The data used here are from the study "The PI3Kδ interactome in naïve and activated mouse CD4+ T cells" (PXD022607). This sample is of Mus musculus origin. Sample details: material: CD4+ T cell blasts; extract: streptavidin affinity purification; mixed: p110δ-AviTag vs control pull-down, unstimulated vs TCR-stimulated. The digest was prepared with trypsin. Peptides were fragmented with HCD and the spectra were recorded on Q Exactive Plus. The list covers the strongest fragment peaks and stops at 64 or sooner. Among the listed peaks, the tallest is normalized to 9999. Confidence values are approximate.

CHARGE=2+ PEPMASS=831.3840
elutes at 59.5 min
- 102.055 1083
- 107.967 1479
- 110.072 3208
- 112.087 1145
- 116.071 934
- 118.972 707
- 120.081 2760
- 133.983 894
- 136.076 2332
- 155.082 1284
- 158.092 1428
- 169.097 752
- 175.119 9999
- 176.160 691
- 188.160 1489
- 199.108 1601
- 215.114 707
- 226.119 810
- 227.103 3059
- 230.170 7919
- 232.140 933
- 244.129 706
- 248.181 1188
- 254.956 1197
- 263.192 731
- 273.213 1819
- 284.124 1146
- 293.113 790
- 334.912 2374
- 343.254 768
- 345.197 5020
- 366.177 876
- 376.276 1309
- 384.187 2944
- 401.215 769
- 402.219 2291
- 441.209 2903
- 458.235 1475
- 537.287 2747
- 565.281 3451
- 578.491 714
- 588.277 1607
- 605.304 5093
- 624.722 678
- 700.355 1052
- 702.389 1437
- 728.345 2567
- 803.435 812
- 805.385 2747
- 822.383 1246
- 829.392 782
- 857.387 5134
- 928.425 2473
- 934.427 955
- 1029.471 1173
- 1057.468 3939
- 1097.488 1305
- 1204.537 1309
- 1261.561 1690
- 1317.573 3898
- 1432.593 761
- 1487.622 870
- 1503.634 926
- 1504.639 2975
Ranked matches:
- (tmt)-DGYYEAEFGPER (firm)
Mods: a TMT 6/10/11-plex tag on the N-terminus
Molecular formula: C72[13C]4H105N16[15N]O25
Calculated mass: 1660.7572 Da
Error: -2.3 ppm
Backbone bonds with an ion: 10 of 11
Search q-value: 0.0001
Organism: Mus musculus
Precursor neutral mass: 1660.753 Da
Order taken from the database: P10-E11
Fragment ions:
m/z 175.119: y1
m/z 230.170: intact tag
m/z 857.387: b5
m/z 605.304: y5
m/z 345.197: b1
m/z 1057.468: b7
m/z 1317.573: y11
m/z 565.281: b3
m/z 227.103: internal-PE
m/z 384.187: y3-NH3
m/z 441.209: y4-NH3
m/z 120.081: Imm-F
m/z 537.287: a3
m/z 805.385: y7
m/z 728.345: b4
m/z 928.425: b6
m/z 136.076: Imm-Y
m/z 402.219: b2
m/z 1261.561: b9
m/z 588.277: y5-NH3
m/z 199.108: internal-PE-CO
m/z 458.235: y4
m/z 158.092: y1-NH3
m/z 1204.537: b8
m/z 1097.488: y9
m/z 155.082: internal-GP
m/z 822.383: precursor-H2O^2
m/z 1029.471: a7
m/z 284.124: internal-GPE
m/z 112.087: Imm-R-NH3
m/z 102.055: Imm-E
m/z 700.355: a4
m/z 934.427: y8
m/z 293.113: internal-YE
m/z 829.392: a5
m/z 401.215: y3